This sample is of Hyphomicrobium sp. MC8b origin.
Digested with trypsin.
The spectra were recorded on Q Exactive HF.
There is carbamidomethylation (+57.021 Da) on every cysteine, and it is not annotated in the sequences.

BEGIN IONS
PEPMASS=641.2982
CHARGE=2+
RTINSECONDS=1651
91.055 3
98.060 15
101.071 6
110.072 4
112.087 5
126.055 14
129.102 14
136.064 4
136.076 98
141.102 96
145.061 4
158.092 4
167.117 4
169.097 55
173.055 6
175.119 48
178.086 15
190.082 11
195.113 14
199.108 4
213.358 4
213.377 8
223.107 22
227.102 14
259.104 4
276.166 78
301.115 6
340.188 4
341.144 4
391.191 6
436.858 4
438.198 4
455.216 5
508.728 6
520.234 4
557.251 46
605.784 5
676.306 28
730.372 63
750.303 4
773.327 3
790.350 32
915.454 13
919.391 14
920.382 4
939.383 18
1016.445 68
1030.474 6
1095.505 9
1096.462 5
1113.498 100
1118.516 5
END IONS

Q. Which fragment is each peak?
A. 175.119 [y1 +R] | 676.306 [y6] | 790.350 [y7 +N] | 919.391 [y8 +E] | 1016.445 [y9 +P] | 508.728 [y9(2+)] | 1113.498 [y10 +P] | 557.251 [y10(2+)] | 605.784 [y11(2+) +P] | 169.097 [b2 +AP] | 158.092 [y1-17] | 773.327 [y7-17] | 1096.462 [y10-17] | 141.102 [a2] | 167.117 [int. PP-28] | 195.113 [int. PP] | 199.108 [int. PE-28] | 227.102 [int. PE] | 341.144 [int. PEN] | 438.198 [int. PPEN] | 112.087 [Imm-R-17]

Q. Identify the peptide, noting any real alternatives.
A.
1. APPPENPMSADR | 99%

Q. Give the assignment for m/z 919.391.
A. The ion y8 accounts for m/z 919.391: the last 8 residues (ENPMSADR), charge 1+.

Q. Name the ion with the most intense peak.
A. Identity of m/z 1113.498: y10 - the last 10 residues (PPENPMSADR), charge 1+.